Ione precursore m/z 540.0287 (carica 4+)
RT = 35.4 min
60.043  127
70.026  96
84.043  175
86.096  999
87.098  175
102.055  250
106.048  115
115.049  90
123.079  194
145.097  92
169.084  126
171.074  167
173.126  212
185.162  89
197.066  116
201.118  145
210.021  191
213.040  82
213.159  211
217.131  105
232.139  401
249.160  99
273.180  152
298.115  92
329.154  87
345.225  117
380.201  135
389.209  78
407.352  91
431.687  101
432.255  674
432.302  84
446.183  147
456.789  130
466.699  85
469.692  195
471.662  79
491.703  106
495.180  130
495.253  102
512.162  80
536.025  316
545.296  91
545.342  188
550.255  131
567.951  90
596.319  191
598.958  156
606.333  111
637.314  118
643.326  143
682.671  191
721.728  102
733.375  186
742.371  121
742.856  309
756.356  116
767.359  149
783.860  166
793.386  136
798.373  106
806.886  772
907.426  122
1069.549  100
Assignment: LVQHQPTQHPTSEELSIGR, 90%
Elemental formula: C92H149N29O31
Explained intensity: 44%
Cleavages seen: 8 of 18
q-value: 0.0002
Precursor neutral mass: 2156.086 Da
Order not fixed by the main ion series: L1-V2, Q3-Q5, P6-H9, P10-E13, G18-R19
Peak labels:
| m/z | ion |
|---|---|
| 232.139 | y2 |
| 345.225 | y3 |
| 432.255 | y4 |
| 545.342 | y5 |
| 213.159 | b2 |
| 606.333 | b5 |
| 1069.549 | b9 |
| 742.371 | b13++ |
| 495.253 | b13+++ |
| 806.886 | b14++ |
| 733.375 | b13-H2O++ |
| 798.373 | b14-NH3++ |
| 185.162 | a2 |
| 60.043 | imm(S) |
| 84.043 | imm(E-H2O) |
| 86.096 | imm(L/I) |
| 102.055 | imm(E) |
| 87.098 | imm(L/I) 13C |

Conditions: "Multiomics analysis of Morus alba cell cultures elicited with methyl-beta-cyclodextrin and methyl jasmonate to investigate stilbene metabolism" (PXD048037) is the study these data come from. Sample origin: Morus alba. Sample conditions: material: suspension culture cells; extract: total protein, phenol extraction, tryptic digest. Digestion of the proteins employed trypsin. Spectra were acquired by CID fragmentation; the instrument was 6550 iFunnel Q-TOF LC/MS.